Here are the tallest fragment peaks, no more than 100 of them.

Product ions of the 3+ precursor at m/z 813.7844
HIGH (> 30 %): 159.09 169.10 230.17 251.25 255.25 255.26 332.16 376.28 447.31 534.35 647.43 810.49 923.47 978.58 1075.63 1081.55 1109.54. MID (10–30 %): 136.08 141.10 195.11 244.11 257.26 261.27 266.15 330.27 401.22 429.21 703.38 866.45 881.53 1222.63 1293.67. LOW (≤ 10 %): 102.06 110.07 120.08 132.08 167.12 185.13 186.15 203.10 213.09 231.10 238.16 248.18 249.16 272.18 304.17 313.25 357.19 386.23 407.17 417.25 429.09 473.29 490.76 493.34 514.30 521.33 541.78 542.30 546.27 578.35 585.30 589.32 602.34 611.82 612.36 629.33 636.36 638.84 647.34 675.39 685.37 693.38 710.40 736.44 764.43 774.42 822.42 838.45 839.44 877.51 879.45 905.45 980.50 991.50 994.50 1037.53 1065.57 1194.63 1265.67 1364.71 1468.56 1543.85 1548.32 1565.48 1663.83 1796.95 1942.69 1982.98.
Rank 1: TEDK(+229.16)YGWLAAPPAYISAK(+229.16), confident
Modified residues: a TMT 6/10/11-plex tag on K4 and a TMT 6/10/11-plex tag on K18; Monoisotopic mass: 2438.3251 Da; Mass error: +2.6 ppm; Backbone bonds with an ion: 15 of 17; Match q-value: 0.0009; Order not shown by the fragments: T1-E2, D3-K4
Fragment matches:
102.06,immonium E
136.08,immonium Y
141.10,int(AP-CO)
159.09,immonium W
167.12,int(PP-CO)
169.10,int(AP)
185.13,int(LA)
195.11,int(PP)
203.10,a2
213.09,b2-H2O
230.17,intact tag
231.10,b2
244.11,int(GW)
266.15,int(APP)
332.16,int(PAY)
357.19,int(GWL)
376.28,y1
407.17,int(YGW)
429.21,int(PPAY)
447.31,y2
473.29,int(DK(+229.16))
493.34,int(K(+229.16)Y-CO)
521.33,int(K(+229.16)Y)
534.35,y3
542.30,int(PPAYI)
546.27,b7-H2O^2
578.35,int(K(+229.16)YG)
602.34,int(EDK(+229.16))
611.82,b8^2
629.33,int(PPAYIS)
636.36,int(DK(+229.16)Y)
647.34,b9^2
647.43,y4
675.39,a4
685.37,b4-H2O
693.38,int(DK(+229.16)YG)
703.38,b4
764.43,int(K(+229.16)YGW)
810.49,y5
838.45,a5
866.45,b5
881.53,y6
905.45,b6-H2O
923.47,b6
978.58,y7
1075.63,y8
1081.55,a7
1109.54,b7
1194.63,a8
1222.63,b8
1265.67,a9
1293.67,b9
1364.71,b10

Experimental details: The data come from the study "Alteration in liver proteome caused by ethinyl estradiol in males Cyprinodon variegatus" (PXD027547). Species sampled: Cyprinodon variegatus. Sample details: run type: fraction series; material: liver; sex: male; TMT mix: 5 ethinyl estradiol 100 ng/L pools and 5 solvent control (DMSO) pools; time: 7 days exposure. Digestion enzyme: trypsin. Instrument: LTQ Orbitrap Elite.